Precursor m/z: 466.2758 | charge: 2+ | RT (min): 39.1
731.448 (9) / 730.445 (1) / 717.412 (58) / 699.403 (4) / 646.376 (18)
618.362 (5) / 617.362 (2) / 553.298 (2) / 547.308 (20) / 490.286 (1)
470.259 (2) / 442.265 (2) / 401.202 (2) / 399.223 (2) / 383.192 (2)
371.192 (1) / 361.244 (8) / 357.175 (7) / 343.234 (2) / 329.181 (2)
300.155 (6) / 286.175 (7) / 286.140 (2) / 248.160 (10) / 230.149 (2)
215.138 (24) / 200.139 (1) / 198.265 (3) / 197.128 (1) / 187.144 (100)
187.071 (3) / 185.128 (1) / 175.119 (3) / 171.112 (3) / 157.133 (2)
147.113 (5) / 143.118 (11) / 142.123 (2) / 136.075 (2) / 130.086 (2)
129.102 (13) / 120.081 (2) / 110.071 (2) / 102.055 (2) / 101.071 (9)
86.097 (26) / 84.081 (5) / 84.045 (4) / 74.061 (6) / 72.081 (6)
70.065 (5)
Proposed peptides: {"TLAVGELTK": "99%"}
Mods: none | Formula: C41H74N10O14 | Theoretical neutral mass: 930.5386 Da | Explained intensity: 87% | Cleavages seen: 7 of 8 | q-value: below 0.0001 | Observed mass: 930.537 Da | Residues whose order the peaks leave open: T1-L2
Peak annotations: 72.081: immonium V; 74.061: a1+; 84.045: immonium E-H2O; 84.081: immonium K-NH3; 86.097: immonium L/I; 102.055: immonium E; 129.102: y1-H2O+; 130.086: y1-NH3+; 143.118: int(AV-CO); 147.113: y1+; 157.133: int(LA-CO); 171.112: int(AV); 185.128: int(LA); 187.071: int(GE); 187.144: a2+; 197.128: b2-H2O+; 215.138: b2+; 230.149: y2-H2O+; 248.160: y2+; 286.140: int(VGE); 286.175: b3+; 300.155: int(GEL); 343.234: y3-H2O+; 357.175: int(AVGE); 361.244: y3+; 399.223: int(VGEL); 401.202: int(GELT); 442.265: b5+; 490.286: y4+; 547.308: y5+; 553.298: b6-H2O+; 646.376: y6+; 699.403: y7-H2O+; 717.412: y7+

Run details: Material from Schistosoma mansoni was analysed. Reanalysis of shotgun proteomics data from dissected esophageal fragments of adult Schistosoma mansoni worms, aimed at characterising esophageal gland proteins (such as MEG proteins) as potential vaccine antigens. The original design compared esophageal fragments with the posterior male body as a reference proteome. Digestion enzyme: trypsin. Mass spectrometer used: Q Exactive HF.